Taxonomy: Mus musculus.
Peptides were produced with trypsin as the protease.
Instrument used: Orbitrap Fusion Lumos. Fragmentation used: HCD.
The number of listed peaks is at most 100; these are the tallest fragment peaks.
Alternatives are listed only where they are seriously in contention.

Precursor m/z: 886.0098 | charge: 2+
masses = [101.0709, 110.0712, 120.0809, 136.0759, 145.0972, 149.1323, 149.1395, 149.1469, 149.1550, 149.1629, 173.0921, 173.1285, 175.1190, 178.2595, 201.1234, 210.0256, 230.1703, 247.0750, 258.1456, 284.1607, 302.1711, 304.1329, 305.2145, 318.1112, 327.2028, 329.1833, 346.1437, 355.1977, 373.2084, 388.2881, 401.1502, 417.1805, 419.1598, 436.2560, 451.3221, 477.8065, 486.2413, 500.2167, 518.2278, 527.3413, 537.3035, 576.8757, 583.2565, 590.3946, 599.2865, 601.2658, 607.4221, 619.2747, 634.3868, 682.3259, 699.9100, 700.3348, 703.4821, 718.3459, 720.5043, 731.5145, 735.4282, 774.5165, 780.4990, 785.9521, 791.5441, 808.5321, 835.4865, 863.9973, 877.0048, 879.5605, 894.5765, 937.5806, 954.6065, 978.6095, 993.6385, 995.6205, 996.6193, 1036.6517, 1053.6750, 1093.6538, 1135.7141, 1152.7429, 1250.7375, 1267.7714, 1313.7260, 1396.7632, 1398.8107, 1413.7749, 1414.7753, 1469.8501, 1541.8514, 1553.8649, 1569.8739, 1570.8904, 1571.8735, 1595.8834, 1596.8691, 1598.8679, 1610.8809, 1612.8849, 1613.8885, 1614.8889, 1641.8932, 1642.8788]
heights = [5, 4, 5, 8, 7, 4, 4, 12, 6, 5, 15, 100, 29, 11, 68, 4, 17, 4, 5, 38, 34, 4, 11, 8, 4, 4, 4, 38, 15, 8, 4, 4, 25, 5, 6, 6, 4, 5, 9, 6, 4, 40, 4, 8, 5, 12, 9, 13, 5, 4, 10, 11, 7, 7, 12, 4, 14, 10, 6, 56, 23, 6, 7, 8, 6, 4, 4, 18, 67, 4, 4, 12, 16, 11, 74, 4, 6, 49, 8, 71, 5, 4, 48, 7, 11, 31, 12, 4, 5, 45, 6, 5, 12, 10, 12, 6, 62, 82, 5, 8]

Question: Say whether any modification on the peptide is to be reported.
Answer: Yep: a TMTpro tag on K12.

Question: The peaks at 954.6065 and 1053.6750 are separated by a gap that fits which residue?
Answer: Gap of 99.0685 observed, consistent with residue mass 99.0684 for valine (V).

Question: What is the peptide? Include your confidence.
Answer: TVTAMDVVYALK[+304.2071]R (0.99)

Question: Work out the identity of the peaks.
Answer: 173.13 is a2; 1053.68 is y6; 1267.77 is y8; 201.12 is b2; 954.61 is y5; 785.95 is y11++; 1152.74 is y7; 1398.81 is y9; 1570.89 is y11; 576.88 is y7++; 284.16 is b3-H2O; 355.20 is b4-H2O; 302.17 is b3; 1469.85 is y10; 175.12 is y1; 419.16 is int TAMD; 791.54 is y4; 937.58 is y5-NH3; 173.09 is int TA; 373.21 is b4; 735.43 is y10++; 619.27 is b6; 601.27 is b6-H2O; 720.50 is y3; 1036.65 is y6-NH3; 305.21 is whole tag; 700.33 is b7-H2O; 699.91 is y9++; 774.52 is y4-NH3; 607.42 is y2; 590.39 is y2-NH3; 1250.74 is y8-NH3; 318.11 is int AMD; 136.08 is Imm-Y; 703.48 is y3-NH3; 145.10 is int TA-CO; 835.49 is y12++; 718.35 is b7; 877.00 is precursor-H2O++; 527.34 is y6++; 780.50 is int YALK[+304.2071]; 1135.71 is y7-NH3; 634.39 is y8++; 304.13 is int TAM; 1553.86 is y11-NH3; 346.14 is int MDV; 247.08 is int MD; 417.18 is int AMDV; 486.24 is b5-H2O